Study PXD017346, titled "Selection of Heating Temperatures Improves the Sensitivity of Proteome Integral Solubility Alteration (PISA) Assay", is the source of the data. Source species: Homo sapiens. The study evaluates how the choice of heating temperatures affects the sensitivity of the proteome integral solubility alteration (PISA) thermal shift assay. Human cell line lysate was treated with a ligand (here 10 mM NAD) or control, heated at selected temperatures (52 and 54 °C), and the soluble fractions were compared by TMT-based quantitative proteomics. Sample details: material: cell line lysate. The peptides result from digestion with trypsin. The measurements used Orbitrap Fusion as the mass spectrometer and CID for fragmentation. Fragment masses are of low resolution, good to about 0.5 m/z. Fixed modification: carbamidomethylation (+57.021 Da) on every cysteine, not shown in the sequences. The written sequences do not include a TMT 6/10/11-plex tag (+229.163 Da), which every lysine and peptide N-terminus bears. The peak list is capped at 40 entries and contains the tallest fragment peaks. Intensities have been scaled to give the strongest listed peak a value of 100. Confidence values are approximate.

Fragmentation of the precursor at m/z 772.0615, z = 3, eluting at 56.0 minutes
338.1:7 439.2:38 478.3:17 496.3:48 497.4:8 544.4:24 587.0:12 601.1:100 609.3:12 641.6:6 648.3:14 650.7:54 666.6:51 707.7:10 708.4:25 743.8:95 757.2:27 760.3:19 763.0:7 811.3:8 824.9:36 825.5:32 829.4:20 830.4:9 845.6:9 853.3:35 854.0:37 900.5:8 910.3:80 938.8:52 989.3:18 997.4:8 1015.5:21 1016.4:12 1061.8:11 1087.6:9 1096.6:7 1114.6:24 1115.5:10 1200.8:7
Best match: FTYGFQNIVDAYGIGTYR
Reliability: 0.99
PTMs: only the fixed ones
Error: -0.3 ppm
Explained intensity: 68%
From protein: V-type proton ATPase 116 kDa subunit a 1 (ATP6V0A1, Q93050)
Observed mass: 2313.163 Da
Stretches of unproven order: F1-T2, Y3-F5, Q6-N7, Y17-R18
Explained peaks: y2 = 338.1, y3 = 439.2, y4 = 496.3, y5 = 609.3, y7 = 829.4, y8 = 900.5, y9 = 1015.5, y10 = 1114.6, b2 = 478.3, b5 = 845.6, b7 = 1087.6, b7^2 = 544.4, b8 = 1200.8, b9^2 = 650.7, b11^2 = 743.8, b12^2 = 824.9, b13^2 = 853.3, b14^2 = 910.3, b15^2 = 938.8, b16^2 = 989.3, y6-H2O = 648.3, y7-H2O = 811.3, y9-H2O = 997.4, y10-H2O = 1096.6, b17-H2O^2 = 1061.8, y4+i = 497.4, y7+i = 830.4, y9+i = 1016.4, y10+i = 1115.5